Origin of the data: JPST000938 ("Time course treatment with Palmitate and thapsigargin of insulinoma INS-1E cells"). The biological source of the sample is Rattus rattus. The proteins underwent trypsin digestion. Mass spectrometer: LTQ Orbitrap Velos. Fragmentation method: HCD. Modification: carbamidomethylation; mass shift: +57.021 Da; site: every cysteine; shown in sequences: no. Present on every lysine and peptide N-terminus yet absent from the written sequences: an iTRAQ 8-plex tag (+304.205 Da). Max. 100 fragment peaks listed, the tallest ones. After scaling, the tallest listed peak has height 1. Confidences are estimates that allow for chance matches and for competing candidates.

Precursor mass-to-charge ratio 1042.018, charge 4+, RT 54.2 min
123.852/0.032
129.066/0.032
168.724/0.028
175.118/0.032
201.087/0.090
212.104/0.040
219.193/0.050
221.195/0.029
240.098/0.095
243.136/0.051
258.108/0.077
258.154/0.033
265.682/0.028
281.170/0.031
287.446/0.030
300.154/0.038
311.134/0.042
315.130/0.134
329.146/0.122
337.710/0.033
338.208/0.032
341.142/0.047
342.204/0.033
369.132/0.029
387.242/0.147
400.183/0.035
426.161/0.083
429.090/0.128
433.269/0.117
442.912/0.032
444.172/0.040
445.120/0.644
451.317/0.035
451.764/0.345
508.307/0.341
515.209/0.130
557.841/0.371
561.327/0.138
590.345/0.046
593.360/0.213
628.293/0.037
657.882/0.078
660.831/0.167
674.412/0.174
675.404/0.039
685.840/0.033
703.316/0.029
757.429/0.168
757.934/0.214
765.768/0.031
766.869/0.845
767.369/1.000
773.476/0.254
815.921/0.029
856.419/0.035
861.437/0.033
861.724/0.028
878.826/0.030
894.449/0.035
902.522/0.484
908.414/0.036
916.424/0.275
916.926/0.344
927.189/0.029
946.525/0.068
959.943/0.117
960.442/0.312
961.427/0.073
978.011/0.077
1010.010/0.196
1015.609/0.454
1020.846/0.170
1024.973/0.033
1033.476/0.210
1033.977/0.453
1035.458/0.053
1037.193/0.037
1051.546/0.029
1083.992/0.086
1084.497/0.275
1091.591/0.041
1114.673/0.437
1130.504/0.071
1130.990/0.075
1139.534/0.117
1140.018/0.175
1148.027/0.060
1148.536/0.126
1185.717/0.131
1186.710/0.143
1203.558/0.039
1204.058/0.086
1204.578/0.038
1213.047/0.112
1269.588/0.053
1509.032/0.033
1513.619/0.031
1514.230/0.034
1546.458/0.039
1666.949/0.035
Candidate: QQLVELVAEQADLEQTFSPSDPDCVDRLLQCTR [0.99]
PTMs: only the fixed ones
Theoretical neutral mass: 4164.0410 Da
Bonds covered: 18 of 32
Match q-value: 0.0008
Neutral mass: 4164.043 Da
Marked peaks: y1 (175.118), y2-H2O (258.154), internal VAE (300.154), internal AEQ-H2O (311.134), internal QAD (315.130), internal AEQ (329.146), internal LVE (342.204), internal AEQA (400.183), b1 (433.269), internal EQAD (444.172), b2 (561.327), y10^2+ (660.831), b3 (674.412), b3 M+1 (675.404), y12^2+ (766.869), y12^2+ M+1 (767.369), b4 (773.476), b5 (902.522), y23^3+ (908.414), y15^2+ (916.424), y15^2+ M+1 (916.926), y7 (946.525), y16^2+ (959.943), b6 (1015.609), y17-NH3^2+ (1024.973), y17^2+ (1033.476), y17^2+ M+1 (1033.977), y18^2+ (1083.992), b7 (1114.673), y19^2+ (1148.027), y19^2+ M+1 (1148.536), b8 (1185.717), b8 M+1 (1186.710), y20-H2O^2+ (1203.558), y20-H2O^2+ M+1 (1204.058), y20-H2O^2+ M+2 (1204.578)